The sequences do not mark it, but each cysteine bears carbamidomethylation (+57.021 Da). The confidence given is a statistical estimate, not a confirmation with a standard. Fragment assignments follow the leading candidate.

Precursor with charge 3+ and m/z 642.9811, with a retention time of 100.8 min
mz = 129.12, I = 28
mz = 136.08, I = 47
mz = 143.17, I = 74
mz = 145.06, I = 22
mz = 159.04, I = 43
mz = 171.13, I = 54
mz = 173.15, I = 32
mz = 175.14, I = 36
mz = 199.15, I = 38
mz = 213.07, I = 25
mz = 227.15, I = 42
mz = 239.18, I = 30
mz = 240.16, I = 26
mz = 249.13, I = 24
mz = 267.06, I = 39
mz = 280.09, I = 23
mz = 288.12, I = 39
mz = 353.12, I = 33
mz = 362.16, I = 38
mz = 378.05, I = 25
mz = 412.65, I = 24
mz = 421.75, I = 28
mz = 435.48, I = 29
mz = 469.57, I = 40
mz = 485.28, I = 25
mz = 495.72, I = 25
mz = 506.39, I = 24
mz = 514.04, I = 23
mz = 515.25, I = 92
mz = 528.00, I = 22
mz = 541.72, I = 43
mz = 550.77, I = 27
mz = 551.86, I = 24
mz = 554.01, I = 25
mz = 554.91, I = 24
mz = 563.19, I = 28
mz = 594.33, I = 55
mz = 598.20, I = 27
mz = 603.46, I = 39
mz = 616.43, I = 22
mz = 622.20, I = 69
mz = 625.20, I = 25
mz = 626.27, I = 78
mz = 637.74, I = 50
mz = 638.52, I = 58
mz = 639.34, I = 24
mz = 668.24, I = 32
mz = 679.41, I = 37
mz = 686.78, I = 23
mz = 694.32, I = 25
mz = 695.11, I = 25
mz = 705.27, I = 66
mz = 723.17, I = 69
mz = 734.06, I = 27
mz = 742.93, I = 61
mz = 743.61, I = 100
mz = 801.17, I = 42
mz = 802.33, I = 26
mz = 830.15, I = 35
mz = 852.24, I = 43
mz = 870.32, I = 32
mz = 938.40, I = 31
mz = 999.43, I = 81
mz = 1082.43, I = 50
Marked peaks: 175.14 -> y1; 485.28 -> y3; 801.17 -> y6; 938.40 -> y7; 603.46 -> y10(2+); 686.78 -> y11(2+); 743.61 -> y12(2+); 171.13 -> b2; 598.20 -> b12-18(2+); 143.17 -> a2; 495.72 -> b10(2+) or y13-98(3+); 694.32 -> y12-98(2+) or a7; 136.08 -> imm(Y); 802.33 -> y6 isotope
Peptide call: VASSPIS[+79.9663]PGLHSTQYFR
Match probability: 99%
Monoisotopic mass: 1925.9037 Da | Matched intensity: 23% | Bonds covered: 8 of 16 | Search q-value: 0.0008 | From protein: MAP kinase kinase kinase SSK2 (SSK2, P53599) | Location: 51-67 | Stretches of unproven order: V1-A2, S3-P5, P8-L10, S12-Q14, Y15-F16

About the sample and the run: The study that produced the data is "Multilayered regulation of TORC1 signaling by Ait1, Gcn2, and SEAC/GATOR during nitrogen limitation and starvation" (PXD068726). Organism(s): Saccharomyces cerevisiae. Enzyme: trypsin. The data come from Orbitrap Fusion Lumos. Fragments were measured at unit resolution, so match them within 0.5 m/z.